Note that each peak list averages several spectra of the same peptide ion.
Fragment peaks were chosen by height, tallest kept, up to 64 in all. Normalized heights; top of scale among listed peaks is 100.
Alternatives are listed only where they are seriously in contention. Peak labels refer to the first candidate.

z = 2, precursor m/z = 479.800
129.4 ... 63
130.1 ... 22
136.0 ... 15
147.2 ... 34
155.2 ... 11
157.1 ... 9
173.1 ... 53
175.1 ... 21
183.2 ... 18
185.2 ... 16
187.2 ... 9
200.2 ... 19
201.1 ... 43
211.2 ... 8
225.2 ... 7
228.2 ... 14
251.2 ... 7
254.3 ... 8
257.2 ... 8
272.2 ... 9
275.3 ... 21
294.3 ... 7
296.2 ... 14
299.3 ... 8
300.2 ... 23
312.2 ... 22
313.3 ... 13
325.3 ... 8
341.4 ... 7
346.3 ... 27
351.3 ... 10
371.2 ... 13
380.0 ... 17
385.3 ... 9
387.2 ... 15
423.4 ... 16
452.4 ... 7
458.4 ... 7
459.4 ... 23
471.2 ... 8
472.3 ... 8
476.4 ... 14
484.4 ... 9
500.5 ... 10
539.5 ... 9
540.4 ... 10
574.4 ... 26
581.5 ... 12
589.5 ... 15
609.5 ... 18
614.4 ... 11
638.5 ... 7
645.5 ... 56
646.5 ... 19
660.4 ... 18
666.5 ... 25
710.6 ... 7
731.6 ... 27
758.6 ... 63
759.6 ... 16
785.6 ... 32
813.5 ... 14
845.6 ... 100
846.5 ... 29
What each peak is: 147.2 y1, 173.1 a2, 183.2 b2-H2O, 201.1 b2, 275.3 y2, 296.2 b3-H2O, 346.3 y3, 380.0 y7^2, 385.3 b4, 423.4 y8^2, 459.4 y4, 574.4 y5, 645.5 y6, 646.5 y6 13C, 666.5 b7-H2O, 758.6 y7, 759.6 y7 13C, 845.6 y8, 846.5 y8 13C
ID: ISLADIAKK
ID confidence: firm, 99%
Matched intensity: 50%
Bond coverage: 8 of 8
Order not shown by the fragments: none

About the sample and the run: The sample is from Zea mays. The data were collected using HCD fragmentation. Fragment tolerance: 0.5 m/z.